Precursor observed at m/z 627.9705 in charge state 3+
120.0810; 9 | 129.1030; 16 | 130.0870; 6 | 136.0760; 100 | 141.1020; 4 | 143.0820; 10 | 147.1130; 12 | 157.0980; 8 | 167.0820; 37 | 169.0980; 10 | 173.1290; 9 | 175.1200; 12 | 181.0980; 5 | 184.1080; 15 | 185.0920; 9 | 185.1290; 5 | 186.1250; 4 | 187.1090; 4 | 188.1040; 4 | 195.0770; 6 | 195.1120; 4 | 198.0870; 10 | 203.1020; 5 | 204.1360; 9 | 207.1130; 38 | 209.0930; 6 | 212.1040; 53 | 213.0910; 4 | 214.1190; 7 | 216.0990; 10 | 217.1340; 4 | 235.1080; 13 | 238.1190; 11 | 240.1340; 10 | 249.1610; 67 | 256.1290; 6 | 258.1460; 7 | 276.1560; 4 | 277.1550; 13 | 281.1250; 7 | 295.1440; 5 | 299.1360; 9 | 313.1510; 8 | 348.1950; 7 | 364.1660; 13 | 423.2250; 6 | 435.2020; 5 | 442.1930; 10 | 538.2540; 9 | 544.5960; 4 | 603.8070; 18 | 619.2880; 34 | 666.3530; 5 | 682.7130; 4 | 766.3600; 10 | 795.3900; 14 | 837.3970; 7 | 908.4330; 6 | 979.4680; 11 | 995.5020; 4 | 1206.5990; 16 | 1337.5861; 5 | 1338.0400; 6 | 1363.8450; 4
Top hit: YAPNTEPNSIEKDFEK
Assignment confidence: secure
Other candidates: nothing close
PTMs: none; Calculated mass: 1880.8792 Da; Intensity explained: 39%; Bond coverage: 9 of 15; Observed mass: 1880.890 Da; Residues whose order the peaks leave open: Y1-A2, P3-E6, P7-N8, S9-I10
Peaks accounted for: 120.0810 (immonium F) | 129.1030 (y1-18) | 130.0870 (y1-17) | 136.0760 (immonium Y) | 147.1130 (y1) | 207.1130 (a2) | 235.1080 (b2) | 258.1460 (y2-18) | 276.1560 (y2) | 281.1250 (internal PNS-18) | 299.1360 (internal PNS) | 313.1510 (internal PNT) | 423.2250 (y3) | 442.1930 (internal PNTE) | 538.2540 (y4) | 603.8070 (y10^2) | 666.3530 (y5) | 795.3900 (y6) | 995.5020 (y8) | 1206.5990 (y10)

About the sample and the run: The specimen is from Mytilus galloprovincialis. Digestive gland homogenised in RIPA buffer; 100 µg protein digested by FASP with trypsin, STAGE-tip cleanup; nano RSLC separation, positive ESI on Orbitrap Velos Pro, data-dependent top-10 CID, label-free. Digest: trypsin. Instrument for these spectra: LTQ Orbitrap Velos.